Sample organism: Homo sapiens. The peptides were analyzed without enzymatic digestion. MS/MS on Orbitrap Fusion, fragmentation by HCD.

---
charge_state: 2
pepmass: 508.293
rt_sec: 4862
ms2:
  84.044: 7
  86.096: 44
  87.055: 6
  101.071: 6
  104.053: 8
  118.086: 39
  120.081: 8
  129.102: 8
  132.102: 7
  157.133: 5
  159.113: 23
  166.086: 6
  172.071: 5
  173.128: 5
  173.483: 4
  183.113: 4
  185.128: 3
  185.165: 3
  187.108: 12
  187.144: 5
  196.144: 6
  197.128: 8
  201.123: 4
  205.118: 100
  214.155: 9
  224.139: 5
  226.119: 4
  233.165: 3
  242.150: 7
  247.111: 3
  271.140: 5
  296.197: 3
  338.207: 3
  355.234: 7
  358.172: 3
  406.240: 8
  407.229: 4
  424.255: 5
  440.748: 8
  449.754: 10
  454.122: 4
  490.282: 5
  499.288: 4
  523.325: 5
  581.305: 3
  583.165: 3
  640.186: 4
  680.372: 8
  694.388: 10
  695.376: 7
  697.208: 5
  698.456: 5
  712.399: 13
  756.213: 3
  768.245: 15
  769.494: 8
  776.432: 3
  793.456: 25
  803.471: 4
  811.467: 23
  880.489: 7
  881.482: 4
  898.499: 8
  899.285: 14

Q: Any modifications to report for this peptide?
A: No, none.

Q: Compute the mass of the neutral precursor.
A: In daltons, 1014.571, from (m/z − 1.00728) × 2.

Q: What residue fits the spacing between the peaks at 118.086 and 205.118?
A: That is a gap of 87.032, so it matches serine (S) (residue mass 87.032).

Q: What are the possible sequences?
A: QLLSVNGVSV, high

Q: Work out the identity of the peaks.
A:
y2	205.118
imm(L/I)	86.096
y1	118.086
b8-H2O	793.456
b8	811.467
b7	712.399
y2-H2O	187.108
b7-H2O	694.388
a2	214.155
b9	898.499
b9-H2O	880.489
b7-NH3	695.376
b2	242.150
b3	355.234
imm(Q-NH3)	84.044
imm(N)	87.055
a1	101.071
b5-H2O	523.325
internal VNG	271.140
b4-H2O	424.255
internal NG	172.071
internal LS-CO	173.128
b2-H2O	224.139
prec-H2O(2+)	499.288
internal LS	201.123
internal LS-H2O	183.113
b3-NH3	338.207
internal SVNG	358.172

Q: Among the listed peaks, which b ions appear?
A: b2, b3, b7, b8 and b9.

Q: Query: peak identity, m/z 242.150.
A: mz=242.150; ion=b2; description=the first 2 residues (QL), charge 1+